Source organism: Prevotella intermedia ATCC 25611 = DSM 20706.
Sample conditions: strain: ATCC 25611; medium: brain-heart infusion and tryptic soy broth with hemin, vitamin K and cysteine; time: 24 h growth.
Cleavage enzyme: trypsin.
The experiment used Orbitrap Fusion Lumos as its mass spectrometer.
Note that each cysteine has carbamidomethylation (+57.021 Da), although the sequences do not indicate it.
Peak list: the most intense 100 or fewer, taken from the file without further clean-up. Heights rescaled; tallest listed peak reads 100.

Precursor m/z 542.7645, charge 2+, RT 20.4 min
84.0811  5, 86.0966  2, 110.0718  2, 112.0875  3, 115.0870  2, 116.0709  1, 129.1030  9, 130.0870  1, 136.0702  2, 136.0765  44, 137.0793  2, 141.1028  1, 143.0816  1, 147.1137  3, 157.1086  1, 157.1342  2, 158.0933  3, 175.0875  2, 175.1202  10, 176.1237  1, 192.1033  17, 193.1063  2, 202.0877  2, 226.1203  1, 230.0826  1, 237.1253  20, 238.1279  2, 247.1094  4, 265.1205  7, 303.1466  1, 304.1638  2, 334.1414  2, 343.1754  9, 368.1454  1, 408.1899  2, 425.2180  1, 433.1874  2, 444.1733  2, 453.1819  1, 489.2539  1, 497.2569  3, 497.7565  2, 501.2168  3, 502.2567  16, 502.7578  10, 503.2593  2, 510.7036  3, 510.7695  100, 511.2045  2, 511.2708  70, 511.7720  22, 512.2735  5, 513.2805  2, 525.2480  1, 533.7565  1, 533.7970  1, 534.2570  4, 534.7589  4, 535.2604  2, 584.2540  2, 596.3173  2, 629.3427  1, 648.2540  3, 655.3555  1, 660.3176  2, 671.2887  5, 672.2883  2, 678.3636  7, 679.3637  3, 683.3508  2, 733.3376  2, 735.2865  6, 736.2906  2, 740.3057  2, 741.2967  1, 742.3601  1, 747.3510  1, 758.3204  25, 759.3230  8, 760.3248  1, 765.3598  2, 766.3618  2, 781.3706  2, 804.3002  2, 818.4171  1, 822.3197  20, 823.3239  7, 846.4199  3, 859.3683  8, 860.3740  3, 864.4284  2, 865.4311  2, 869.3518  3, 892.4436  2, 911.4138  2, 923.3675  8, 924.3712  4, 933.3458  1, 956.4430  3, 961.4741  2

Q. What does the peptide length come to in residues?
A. The peptide has 9 residues.

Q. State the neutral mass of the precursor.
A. Multiplying (m/z − 1.00728) by 2 gives a neutral mass of 1083.514 Da.

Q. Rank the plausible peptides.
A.
* RADIGM(ox)SYR (confidence 0.95)

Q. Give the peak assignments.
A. 86.0966 immonium L/I; 112.0875 immonium R-17; 136.0765 immonium Y; 137.0793 immonium Y M+1; 157.1086 y1-18; 158.0933 y1-17; 175.1202 y1; 176.1237 y1 M+1; 343.1754 b3; 408.1899 y3-17; 425.2180 y3; 510.7695 precursor-64^2; 511.2708 precursor-64^2 M+1; 511.7720 precursor-64^2 M+2; 512.2735 precursor-64^2 M+3; 534.2570 precursor-17^2; 534.7589 precursor-17^2 M+1; 535.2604 precursor-17^2 M+2; 596.3173 b6-64; 660.3176 b6; 678.3636 y6-64; 679.3637 y6-64 M+1; 683.3508 b7-64; 742.3601 y6; 747.3510 b7; 846.4199 b8-64; 864.4284 y8-64; 865.4311 y8-64 M+1

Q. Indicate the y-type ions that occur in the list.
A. y1, y3 and y6.